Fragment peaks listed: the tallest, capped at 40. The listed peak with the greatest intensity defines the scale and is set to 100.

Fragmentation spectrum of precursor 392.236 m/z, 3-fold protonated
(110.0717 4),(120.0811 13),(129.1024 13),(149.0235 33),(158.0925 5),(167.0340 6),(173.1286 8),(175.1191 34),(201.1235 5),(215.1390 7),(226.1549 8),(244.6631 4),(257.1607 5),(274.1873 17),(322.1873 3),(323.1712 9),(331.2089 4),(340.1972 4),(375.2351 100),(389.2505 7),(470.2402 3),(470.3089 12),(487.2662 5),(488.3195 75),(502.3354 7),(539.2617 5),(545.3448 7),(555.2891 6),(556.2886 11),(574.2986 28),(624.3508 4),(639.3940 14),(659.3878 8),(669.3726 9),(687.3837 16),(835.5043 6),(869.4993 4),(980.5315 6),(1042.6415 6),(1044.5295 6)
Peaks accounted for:
375.2351	y3
488.3195	y4
175.1191	y1
574.2986	b5
274.1873	y2
687.3837	b6
120.0811	immonium F
470.3089	y4-H2O
556.2886	b5-H2O
669.3726	b6-H2O
323.1712	b3-NH3
173.1286	SI-CO internal
659.3878	a6
226.1549	PK internal
215.1390	LT internal
835.5043	y7
1042.6415	y9-H2O
201.1235	SI internal
158.0925	y1-NH3
257.1607	y2-NH3
487.2662	b4
340.1972	b3
244.6631	y4++
470.2402	b4-NH3
322.1873	b3-H2O
Plausible peptides:
#1 NPKFSILTVR [99%]
Modified residues: none | Molecular formula: C54H91N15O14 | Bond coverage: 7 of 9 | Taxon: Bos taurus

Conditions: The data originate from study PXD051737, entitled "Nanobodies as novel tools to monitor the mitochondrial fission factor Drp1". Material from Homo sapiens was analysed. Experimental condition: strain: HEK293; material: cell lysate pull-down (bound fraction); extract: nanotrap immunoprecipitation. Digestion was done with trypsin. Acquired on Q Exactive HF. These are deconvoluted peaks, so an ion of higher charge, the precursor included, can appear at its 1+ m/z.